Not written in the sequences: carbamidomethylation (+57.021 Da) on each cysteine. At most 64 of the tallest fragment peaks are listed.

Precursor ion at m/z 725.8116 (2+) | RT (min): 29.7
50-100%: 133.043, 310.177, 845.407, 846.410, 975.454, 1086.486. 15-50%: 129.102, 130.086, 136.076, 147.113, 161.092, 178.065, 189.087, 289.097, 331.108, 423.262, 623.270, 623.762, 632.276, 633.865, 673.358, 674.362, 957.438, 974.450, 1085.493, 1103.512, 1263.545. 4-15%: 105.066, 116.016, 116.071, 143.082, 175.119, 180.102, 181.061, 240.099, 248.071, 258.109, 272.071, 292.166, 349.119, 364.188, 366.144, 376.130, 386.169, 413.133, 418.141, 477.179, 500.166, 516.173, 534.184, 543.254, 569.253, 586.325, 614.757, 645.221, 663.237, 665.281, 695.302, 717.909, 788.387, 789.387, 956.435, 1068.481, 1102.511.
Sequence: TSCQEGDSYLYK
Estimated confidence: near certain, 99%
Modifications: only the fixed ones
Chemical formula: C61H91N15O24S
Calculated mass: 1449.6082 Da
Precursor error: +0.3 ppm
Explained intensity: 43%
Observed mass: 1449.609 Da
Order not fixed by the main ion series: T1-S2
Peaks accounted for: 147.11 y1+, 310.18 y2+, 423.26 y3+, 586.33 y4+, 673.36 y5+, 788.39 y6+, 845.41 y7+, 974.45 y8+, 1102.51 y9+, 189.09 b2+, 349.12 b3+, 477.18 b4+, 663.24 b6+, 129.10 y1-H2O+, 130.09 y1-NH3+, 292.17 y2-H2O+, 956.44 y8-H2O+, 1085.49 y9-NH3+, 331.11 b3-H2O+, 161.09 a2+, 364.19 int. SYL, 376.13 int. SCQ, 418.14 int. CQE, 133.04 immonium C(cam), 136.08 immonium Y

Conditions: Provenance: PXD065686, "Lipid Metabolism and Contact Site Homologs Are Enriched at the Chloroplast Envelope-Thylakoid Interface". Sample: Lathyrus oleraceus. The sample: material: chloroplast membrane fraction; extract: sucrose gradient membrane fraction, in-gel tryptic digest. The protein sample was treated with trypsin for digestion. Analysis was carried out on Orbitrap Eclipse.